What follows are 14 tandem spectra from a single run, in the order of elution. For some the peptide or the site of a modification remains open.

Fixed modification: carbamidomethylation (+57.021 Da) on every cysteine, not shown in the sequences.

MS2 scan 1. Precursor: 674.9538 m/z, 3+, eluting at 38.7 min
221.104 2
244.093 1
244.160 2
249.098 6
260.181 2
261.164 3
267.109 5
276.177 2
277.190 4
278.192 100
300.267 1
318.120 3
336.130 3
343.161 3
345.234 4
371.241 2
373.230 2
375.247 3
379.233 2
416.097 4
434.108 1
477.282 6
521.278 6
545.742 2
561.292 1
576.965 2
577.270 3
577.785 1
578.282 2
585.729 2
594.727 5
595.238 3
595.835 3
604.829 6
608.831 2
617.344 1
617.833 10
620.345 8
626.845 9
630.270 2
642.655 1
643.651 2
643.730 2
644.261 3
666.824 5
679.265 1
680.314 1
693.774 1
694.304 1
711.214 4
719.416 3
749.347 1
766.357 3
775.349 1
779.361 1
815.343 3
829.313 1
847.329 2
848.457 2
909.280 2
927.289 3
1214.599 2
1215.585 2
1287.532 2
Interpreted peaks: 278.192: y2, 521.278: y5, 620.345: y6, 719.416: y7, 848.457: y8, 267.109: b2, 434.108: b3, 260.181: y2-H2O, 261.164: y2-NH3, 249.098: b2-H2O, 336.130: b3-H3PO4, 416.097: b3-H2O, 244.093: int GAD, 343.161: int VGAD
Assignment: EHS[Phospho]PSES[Phospho]EK[Label:2H(4)]EVVGADPR[Label:13C(6)]
ID confidence: low, 50%
Other contenders: EHS[Phospho]PS[Phospho]ESEK[Label:2H(4)]EVVGADPR[Label:13C(6)] - very low, 35%
Same sequence; the site is what is uncertain.

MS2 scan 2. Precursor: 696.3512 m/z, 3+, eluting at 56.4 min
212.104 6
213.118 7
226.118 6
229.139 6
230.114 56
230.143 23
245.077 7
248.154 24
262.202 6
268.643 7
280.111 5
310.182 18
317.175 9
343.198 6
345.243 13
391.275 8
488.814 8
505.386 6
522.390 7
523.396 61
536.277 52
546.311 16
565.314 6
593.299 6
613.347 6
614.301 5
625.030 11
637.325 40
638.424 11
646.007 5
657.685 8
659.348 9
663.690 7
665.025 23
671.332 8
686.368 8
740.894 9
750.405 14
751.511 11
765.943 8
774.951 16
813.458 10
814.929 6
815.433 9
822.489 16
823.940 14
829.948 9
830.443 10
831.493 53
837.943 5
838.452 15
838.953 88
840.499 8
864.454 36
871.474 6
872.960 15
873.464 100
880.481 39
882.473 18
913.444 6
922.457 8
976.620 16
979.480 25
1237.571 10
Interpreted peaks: 523.396: y4, 262.202: y4^2+, 638.424: y5, 751.511: y6, 976.620: y8, 488.814: y8^2+, 230.114: b2, 343.198: b3, 505.386: y4-H2O, 823.940: y14-H3PO4^2+, 880.481: y15-H3PO4^2+, 212.104: b2-H2O, 663.690: parent-H3PO4^3+
Assignment: TQLS[Phospho]QGR[Label:13C(6)]SS[Phospho]PQLDPLR[Label:13C(6)]K[Label:2H(4)]
ID confidence: low, 50%
Other contenders: TQLSQGR[Label:13C(6)]S[Phospho]S[Phospho]PQLDPLR[Label:13C(6)]K[Label:2H(4)] - very low, 30%; TQLS[Phospho]QGR[Label:13C(6)]S[Phospho]SPQLDPLR[Label:13C(6)]K[Label:2H(4)] - very low, 10%
Same sequence; the site is what is uncertain.

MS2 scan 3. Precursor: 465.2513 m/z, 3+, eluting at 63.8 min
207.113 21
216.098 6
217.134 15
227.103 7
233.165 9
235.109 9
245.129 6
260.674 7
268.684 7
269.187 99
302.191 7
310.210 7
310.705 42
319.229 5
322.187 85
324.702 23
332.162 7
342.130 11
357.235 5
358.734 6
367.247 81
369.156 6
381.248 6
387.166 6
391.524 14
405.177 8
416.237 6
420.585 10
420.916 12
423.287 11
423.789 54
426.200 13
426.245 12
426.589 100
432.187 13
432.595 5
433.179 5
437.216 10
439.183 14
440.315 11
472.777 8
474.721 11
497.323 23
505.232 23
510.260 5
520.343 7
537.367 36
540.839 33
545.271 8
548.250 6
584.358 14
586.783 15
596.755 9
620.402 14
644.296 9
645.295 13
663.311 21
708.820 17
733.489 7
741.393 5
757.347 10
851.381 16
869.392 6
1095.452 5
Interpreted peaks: 440.315: y3, 537.367: y4, 269.187: y4^2+, 416.237: y6^2+, 472.777: y7^2+, 216.098: b2, 423.287: y3-NH3, 520.343: y4-NH3, 260.674: y4-NH3^2+, 620.402: y5-H3PO4, 310.705: y5-H3PO4^2+, 733.489: y6-H3PO4, 367.247: y6-H3PO4^2+, 423.789: y7-H3PO4^2+, 497.323: y8-H3PO4^2+, 540.839: y9-H3PO4^2+, 584.358: y10-H3PO4^2+, 432.187: b4-H2O, 545.271: b5-H2O, 432.595: parent-H3PO4^3+, 207.113: int SF-CO, 235.109: int SF, 357.235: int PPR[Label:13C(6)]
Assignment: QSSFILT[Phospho]PPR[Label:13C(6)]R[Label:13C(6)]
ID confidence: high, 99%

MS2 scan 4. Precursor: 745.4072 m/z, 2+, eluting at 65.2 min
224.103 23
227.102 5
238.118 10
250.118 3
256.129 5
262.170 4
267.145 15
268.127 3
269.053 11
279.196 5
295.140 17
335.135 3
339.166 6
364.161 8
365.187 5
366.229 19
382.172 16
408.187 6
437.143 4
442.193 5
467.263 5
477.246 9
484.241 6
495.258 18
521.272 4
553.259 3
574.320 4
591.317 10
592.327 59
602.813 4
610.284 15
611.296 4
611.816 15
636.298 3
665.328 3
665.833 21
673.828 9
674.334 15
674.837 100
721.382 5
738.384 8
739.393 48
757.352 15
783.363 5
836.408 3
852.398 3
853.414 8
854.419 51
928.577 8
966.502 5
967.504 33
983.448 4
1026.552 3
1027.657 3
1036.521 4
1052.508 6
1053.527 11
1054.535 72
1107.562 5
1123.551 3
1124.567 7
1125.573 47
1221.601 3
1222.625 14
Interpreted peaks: no assignments
Assignment: unknown

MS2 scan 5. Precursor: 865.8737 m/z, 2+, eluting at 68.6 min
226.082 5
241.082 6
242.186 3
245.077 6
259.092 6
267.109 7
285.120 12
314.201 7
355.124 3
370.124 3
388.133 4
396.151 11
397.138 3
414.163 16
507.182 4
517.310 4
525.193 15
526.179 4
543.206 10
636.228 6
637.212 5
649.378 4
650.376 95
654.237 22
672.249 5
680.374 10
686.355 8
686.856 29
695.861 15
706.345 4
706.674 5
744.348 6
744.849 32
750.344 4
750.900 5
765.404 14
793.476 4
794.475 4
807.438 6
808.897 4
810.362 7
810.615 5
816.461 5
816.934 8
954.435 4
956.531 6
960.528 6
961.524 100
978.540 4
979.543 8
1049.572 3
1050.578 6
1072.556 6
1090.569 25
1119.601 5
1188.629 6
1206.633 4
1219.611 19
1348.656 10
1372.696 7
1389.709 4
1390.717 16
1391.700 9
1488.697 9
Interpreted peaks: 650.376: y5, 765.404: y6, 961.524: y8, 1090.569: y9, 1219.611: y10, 1348.656: y11, 1072.556: y9-H2O, 285.120: b3-H3PO4, 414.163: b4-H3PO4, 543.206: b5-H3PO4, 672.249: b6-H3PO4, 241.082: int EE-H2O, 259.092: int EE, 370.124: int EEE-H2O, 388.133: int EEE
Assignment: S[Phospho]SQEEEPVDPQLMR[Label:13C(6)]
ID confidence: medium, 65%
Other contenders: SS[Phospho]QEEEPVDPQLMR[Label:13C(6)] - very low, 25%
Same sequence; the site is what is uncertain.

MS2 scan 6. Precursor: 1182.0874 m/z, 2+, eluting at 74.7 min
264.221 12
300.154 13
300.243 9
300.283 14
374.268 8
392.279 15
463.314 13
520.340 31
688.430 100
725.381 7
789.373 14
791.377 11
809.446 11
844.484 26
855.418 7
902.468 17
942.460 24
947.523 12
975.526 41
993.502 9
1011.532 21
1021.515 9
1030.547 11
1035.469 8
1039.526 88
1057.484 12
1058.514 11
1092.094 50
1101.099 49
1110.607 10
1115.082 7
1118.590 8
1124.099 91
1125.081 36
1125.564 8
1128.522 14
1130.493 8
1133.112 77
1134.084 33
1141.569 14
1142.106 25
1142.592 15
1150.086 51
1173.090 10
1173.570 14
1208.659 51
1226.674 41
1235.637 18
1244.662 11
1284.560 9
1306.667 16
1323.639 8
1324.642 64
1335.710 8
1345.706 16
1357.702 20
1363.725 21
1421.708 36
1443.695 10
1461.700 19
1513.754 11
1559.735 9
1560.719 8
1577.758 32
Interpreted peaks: 264.221: y2, 392.279: y3, 463.314: y4, 520.340: y5, 688.430: y7, 855.418: y8, 942.460: y9, 1057.484: y10, 1128.522: y11, 1324.642: y13, 1461.700: y14, 300.154: b3, 789.373: b7, 902.468: b8, 1039.526: b9, 1235.637: b11, 1306.667: b12, 1421.708: b13, 374.268: y3-H2O, 844.484: y9-H3PO4, 1030.547: y11-H3PO4, 1226.674: y13-H3PO4, 1363.725: y14-H3PO4, 1443.695: y14-H2O, 725.381: b7-CH4SO, 975.526: b9-CH4SO, 1021.515: b9-H2O, 1357.702: b13-CH4SO, 1577.758: b15-H3PO4, 1011.532: a9, 1133.112: parent-H3PO4^2+, 1150.086: parent-CH4SO^2+, 1173.090: parent-H2O^2+, 1173.570: parent-NH3^2+
Assignment: LGELTM[Oxidation]QLHPVADSS[Phospho]PAGAQIK[Label:2H(4)]
ID confidence: fairly high, 95%

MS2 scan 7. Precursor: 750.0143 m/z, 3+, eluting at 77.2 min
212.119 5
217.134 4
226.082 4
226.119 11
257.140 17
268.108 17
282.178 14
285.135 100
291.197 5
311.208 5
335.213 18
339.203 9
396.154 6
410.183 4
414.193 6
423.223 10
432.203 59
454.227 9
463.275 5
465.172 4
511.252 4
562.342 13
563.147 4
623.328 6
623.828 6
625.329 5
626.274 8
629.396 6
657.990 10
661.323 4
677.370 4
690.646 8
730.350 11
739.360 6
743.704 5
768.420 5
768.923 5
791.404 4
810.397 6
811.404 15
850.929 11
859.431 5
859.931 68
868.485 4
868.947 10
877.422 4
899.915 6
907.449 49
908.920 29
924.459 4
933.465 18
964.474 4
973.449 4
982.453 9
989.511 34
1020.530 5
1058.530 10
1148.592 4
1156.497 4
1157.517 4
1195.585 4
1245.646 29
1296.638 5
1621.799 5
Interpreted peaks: 335.213: y3, 463.275: y4, 562.342: y5, 677.370: y6, 791.404: y7, 989.511: y9, 908.920: y16^2+, 982.453: y17^2+, 285.135: b2, 432.203: b3, 1058.530: y10-H3PO4, 1195.585: y11-H3PO4, 1296.638: y12-H3PO4, 1621.799: y15-H3PO4, 811.404: y15-H3PO4^2+, 859.931: y16-H3PO4^2+, 899.915: y16-H2O^2+, 933.465: y17-H3PO4^2+, 973.449: y17-H2O^2+, 414.193: b3-H2O, 257.140: a2, 226.119: int QP, 423.223: int PPLD
Assignment: FHFPPLDTHS[Phospho]PTNDVQPGR[Label:13C(6)]
ID confidence: high, 98%

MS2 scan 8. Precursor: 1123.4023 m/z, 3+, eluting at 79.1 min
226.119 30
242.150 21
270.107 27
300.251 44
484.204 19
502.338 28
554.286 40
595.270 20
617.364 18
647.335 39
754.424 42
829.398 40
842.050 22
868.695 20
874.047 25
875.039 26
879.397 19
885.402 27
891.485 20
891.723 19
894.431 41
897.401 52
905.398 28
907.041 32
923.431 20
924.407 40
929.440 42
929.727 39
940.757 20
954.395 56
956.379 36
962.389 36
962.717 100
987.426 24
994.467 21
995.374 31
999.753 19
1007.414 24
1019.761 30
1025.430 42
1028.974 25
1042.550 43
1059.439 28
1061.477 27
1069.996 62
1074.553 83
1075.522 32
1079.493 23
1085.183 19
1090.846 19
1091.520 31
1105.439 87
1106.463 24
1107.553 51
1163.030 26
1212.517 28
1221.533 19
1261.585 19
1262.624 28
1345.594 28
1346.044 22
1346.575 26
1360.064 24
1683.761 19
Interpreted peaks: 502.338: y4, 617.364: y5, 754.424: y6, 891.485: y7, 1107.553: y9, 554.286: y9^2+, 647.335: y11^2+, 829.398: y14^2+, 929.440: y16^2+, 885.402: y15-NH3^2+, 270.107: b3-H2O
Assignment: GTEPS[Phospho]T[Phospho]DGET[Phospho]S[Phospho]EAESNYSVSEHHDTILR
ID confidence: very low, 20%
Other contenders: GT[Phospho]EPS[Phospho]TDGET[Phospho]S[Phospho]EAESNYSVSEHHDTILR - very low, 20%; GT[Phospho]EPS[Phospho]T[Phospho]DGETS[Phospho]EAESNYSVSEHHDTILR - very low, 15%; GT[Phospho]EPST[Phospho]DGET[Phospho]S[Phospho]EAESNYSVSEHHDTILR - very low, 15%
Same sequence; the site is what is uncertain.

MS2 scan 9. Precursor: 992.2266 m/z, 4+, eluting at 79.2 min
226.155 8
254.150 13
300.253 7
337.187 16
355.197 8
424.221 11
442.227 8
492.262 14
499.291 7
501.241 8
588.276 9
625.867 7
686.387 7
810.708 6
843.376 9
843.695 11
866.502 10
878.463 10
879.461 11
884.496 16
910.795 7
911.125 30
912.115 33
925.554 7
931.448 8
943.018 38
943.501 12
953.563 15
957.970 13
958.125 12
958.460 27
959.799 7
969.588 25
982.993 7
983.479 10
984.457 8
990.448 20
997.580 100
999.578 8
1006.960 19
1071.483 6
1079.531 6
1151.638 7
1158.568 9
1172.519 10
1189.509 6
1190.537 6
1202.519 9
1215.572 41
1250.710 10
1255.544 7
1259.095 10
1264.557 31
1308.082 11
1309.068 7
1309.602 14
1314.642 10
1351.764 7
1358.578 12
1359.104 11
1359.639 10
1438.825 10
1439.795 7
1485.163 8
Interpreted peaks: 492.262: y4, 1006.960: y17^2+, 1071.483: y18^2+, 1172.519: y20^2+, 1264.557: y22^2+, 843.376: y22^3+, 1308.082: y23^2+, 1358.578: y24^2+, 1485.163: y27^2+, 990.448: y27^3+, 686.387: b6, 884.496: b8, 997.580: b9, 499.291: b9^2+, 1151.638: b11, 1250.710: b12, 625.867: b12^2+, 1351.764: b13, 1438.825: b14, 957.970: y17-H3PO4^2+, 1215.572: y22-H3PO4^2+, 1255.544: y22-H2O^2+, 1259.095: y23-H3PO4^2+, 1309.602: y24-H3PO4^2+, 969.588: a9, 254.150: int PGV, 355.197: int PGVT, 442.227: int PGVTS
Assignment: TPPR[Label:13C(6)]DLPTIPGVTSPSSDEPPMEASQSHLR[Label:13C(6)]NS[Phospho]PEDK[Label:2H(4)]
ID confidence: medium, 65%
Other contenders: TPPR[Label:13C(6)]DLPTIPGVTSPSSDEPPMEASQS[Phospho]HLR[Label:13C(6)]NSPEDK[Label:2H(4)] - very low, 15%; TPPR[Label:13C(6)]DLPTIPGVTSPSSDEPPMEAS[Phospho]QSHLR[Label:13C(6)]NSPEDK[Label:2H(4)] - very low, 10%
Same sequence; the site is what is uncertain.

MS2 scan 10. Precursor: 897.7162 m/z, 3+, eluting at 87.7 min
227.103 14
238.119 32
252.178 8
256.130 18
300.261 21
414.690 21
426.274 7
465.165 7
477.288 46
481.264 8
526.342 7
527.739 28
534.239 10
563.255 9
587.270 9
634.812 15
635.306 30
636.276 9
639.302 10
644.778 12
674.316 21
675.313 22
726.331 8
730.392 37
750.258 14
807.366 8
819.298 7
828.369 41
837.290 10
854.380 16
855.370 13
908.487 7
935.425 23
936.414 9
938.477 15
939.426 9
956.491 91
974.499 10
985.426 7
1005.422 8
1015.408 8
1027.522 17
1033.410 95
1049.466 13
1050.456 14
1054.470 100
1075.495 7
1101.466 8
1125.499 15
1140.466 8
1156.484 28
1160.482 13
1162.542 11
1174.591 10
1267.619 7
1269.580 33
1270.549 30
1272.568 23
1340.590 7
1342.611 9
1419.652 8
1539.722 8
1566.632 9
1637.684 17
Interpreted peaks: 252.178: y2, 477.288: y5, 828.369: y8, 414.690: y8^2+, 1054.470: y10, 527.739: y10^2+, 1125.499: y11, 563.255: y11^2+, 1272.568: y12, 750.258: b6, 837.290: b7, 1033.410: b9, 644.778: b12^2+, 1566.632: b14, 1637.684: b15, 730.392: y8-H3PO4, 956.491: y10-H3PO4, 1027.522: y11-H3PO4, 1174.591: y12-H3PO4, 935.425: b9-H3PO4, 1015.408: b9-H2O, 1539.722: b15-H3PO4, 1005.422: a9, 227.103: int PE, 238.119: int PAS-H2O, 256.130: int PAS, 534.239: int PASMF
Assignment: SR[Label:13C(6)]S[Phospho]AM[Oxidation]DSPVPASMFAPEPSS[Phospho]PGAAR[Label:13C(6)]
ID confidence: low, 45%
Other contenders: S[Phospho]R[Label:13C(6)]SAM[Oxidation]DSPVPASMFAPEPSS[Phospho]PGAAR[Label:13C(6)] - very low, 20%; SR[Label:13C(6)]SAM[Oxidation]DS[Phospho]PVPASMFAPEPSS[Phospho]PGAAR[Label:13C(6)] - very low, 10%; SR[Label:13C(6)]S[Phospho]AM[Oxidation]DSPVPASMFAPEPS[Phospho]SPGAAR[Label:13C(6)] - very low, 5%
Same sequence; the site is what is uncertain.

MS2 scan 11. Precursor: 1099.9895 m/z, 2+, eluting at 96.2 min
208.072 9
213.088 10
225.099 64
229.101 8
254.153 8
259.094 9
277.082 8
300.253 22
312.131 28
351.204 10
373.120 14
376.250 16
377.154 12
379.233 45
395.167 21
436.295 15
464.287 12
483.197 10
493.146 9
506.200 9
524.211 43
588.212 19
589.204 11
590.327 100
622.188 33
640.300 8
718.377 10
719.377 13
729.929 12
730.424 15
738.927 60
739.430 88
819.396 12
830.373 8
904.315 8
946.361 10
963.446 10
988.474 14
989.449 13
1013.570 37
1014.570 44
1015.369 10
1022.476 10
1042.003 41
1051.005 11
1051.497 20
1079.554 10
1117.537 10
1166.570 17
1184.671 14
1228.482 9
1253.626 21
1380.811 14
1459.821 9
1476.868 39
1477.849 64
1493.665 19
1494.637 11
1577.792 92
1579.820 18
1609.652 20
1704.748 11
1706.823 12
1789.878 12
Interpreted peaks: 379.233: y3, 590.327: y5, 819.396: y7, 1079.554: y9, 1166.570: y10, 1253.626: y11, 1577.792: y14, 1706.823: y15, 225.099: b2, 312.131: b3, 493.146: b4, 622.188: b5, 946.361: b8, 1494.637: b13, 1609.652: b14, 1789.878: y16-H3PO4, 395.167: b4-H3PO4, 524.211: b5-H3PO4, 1051.005: parent-H3PO4^2+, 213.088: int DP, 229.101: int PM
Assignment: SHST[Phospho]EPNLSSFLNDPNPMK[Label:2H(4)]
ID confidence: fairly high, 95%

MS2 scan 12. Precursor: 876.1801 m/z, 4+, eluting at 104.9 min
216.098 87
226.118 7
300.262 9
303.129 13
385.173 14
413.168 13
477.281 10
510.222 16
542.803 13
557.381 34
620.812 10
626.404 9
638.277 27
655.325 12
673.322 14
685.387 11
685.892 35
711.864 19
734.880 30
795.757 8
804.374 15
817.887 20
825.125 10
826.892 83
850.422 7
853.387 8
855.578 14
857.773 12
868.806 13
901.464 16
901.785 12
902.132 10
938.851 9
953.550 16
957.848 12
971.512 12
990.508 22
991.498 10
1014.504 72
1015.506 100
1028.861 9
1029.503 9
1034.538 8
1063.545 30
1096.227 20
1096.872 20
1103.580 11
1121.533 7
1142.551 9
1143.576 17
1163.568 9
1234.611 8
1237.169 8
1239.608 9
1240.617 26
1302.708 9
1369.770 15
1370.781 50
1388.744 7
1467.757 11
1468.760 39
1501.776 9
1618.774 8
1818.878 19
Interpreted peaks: 557.381: y4, 953.550: y7, 477.281: y7^2+, 542.803: y8^2+, 1468.760: y12, 734.880: y12^2+, 1143.576: y19^2+, 795.757: y20^3+, 857.773: y21^3+, 901.464: y22^3+, 971.512: y24^3+, 990.508: y25^3+, 1028.861: y26^3+, 1096.227: y28^3+, 216.098: b2, 303.129: b3, 626.404: y5-H3PO4, 855.578: y7-H3PO4, 1370.781: y12-H3PO4, 685.892: y12-H3PO4^2+, 1237.169: y21-H3PO4^2+, 1302.708: y22-H3PO4^2+, 385.173: int PTAD
Assignment: SQSDDGPIMWVR[Label:13C(6)]PGEQMIPTADMPK[Label:2H(4)]S[Phospho]PFK[Label:2H(4)]R[Label:13C(6)]
ID confidence: fairly high, 90%

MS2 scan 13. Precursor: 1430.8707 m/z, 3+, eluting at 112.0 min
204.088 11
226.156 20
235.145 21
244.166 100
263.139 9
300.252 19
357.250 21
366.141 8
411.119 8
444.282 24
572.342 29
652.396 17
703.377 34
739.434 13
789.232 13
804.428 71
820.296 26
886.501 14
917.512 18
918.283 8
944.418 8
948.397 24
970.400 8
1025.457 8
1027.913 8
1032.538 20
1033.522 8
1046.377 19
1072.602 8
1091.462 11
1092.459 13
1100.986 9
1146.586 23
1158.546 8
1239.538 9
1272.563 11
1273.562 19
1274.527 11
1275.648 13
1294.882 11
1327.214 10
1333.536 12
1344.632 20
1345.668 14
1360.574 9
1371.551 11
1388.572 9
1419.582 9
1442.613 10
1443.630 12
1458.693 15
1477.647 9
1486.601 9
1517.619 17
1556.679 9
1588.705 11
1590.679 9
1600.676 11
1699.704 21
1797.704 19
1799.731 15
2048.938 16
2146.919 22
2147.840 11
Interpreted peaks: 244.166: y2, 357.250: y3, 444.282: y4, 572.342: y5, 703.377: y6, 804.428: y7, 917.512: y8, 1032.538: y9, 1146.586: y10, 1275.648: y11, 1442.613: y12, 1556.679: y13, 1799.731: y15, 263.139: b2, 789.232: b6, 918.283: b7, 1046.377: b8, 1371.551: b11, 226.156: y2-H2O, 1344.632: y12-H3PO4, 1458.693: y13-H3PO4, 970.400: y17-H3PO4^2+, 1027.913: y18-H3PO4^2+, 1092.459: y19-H3PO4^2+, 820.296: b7-H3PO4, 948.397: b8-H3PO4, 1158.546: b10-H3PO4, 1273.562: b11-H3PO4, 1388.572: b12-H3PO4, 1517.619: b13-H3PO4, 1797.704: b15-H3PO4, 235.145: a2
Assignment: YVES[Phospho]DDEKPLDDET[Phospho]VNEDAS[Phospho]NENS[Phospho]ENDITMQSLPK
ID confidence: fairly high, 95%

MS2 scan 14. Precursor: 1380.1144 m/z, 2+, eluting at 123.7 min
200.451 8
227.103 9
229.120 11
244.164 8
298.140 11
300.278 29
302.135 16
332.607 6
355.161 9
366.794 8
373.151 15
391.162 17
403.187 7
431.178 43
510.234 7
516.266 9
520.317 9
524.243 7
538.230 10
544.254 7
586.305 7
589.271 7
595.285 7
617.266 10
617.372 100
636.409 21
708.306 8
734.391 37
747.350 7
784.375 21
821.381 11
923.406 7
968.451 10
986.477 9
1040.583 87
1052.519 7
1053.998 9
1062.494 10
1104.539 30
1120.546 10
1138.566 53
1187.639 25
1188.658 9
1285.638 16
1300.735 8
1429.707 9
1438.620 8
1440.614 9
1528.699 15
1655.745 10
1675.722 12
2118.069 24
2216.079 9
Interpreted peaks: 520.317: y4, 617.372: y5, 784.375: y6, 1138.566: y10, 1285.638: y11, 391.162: b3, 538.230: b4, 1040.583: y10-H3PO4, 1120.546: y10-H2O, 1187.639: y11-H3PO4, 1300.735: y12-H3PO4, 1062.494: y21-H3PO4^2+, 373.151: b3-H2O, 617.266: b5-H2O, 510.234: a4, 227.103: int PE, 298.140: int PEA, 355.161: int PEAG
Assignment: EFNFPEAGSS[Phospho]SGALFPSAVS[Phospho]PPELR[Label:13C(6)]
ID confidence: very low, 30%
Other contenders: EFNFPEAGSSS[Phospho]GALFPSAVS[Phospho]PPELR[Label:13C(6)] - very low, 30%; EFNFPEAGS[Phospho]SSGALFPSAVS[Phospho]PPELR[Label:13C(6)] - very low, 30%
Same sequence; the site is what is uncertain.

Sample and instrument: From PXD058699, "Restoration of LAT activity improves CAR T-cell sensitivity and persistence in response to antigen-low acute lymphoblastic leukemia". Sample origin: Homo sapiens. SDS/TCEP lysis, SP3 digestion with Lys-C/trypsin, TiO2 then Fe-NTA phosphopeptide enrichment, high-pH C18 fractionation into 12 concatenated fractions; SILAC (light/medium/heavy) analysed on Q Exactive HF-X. Experimental condition: strain: Jurkat (CD22BBz CAR clone) co-incubated with NALM6; material: cells; time: 15 min co-incubation; extract: phosphopeptides (TiO2 and Fe-NTA enrichment); fraction: high pH fraction 5. Proteins were digested with trypsin. Instrument: Q Exactive HF-X (fragmentation by HCD).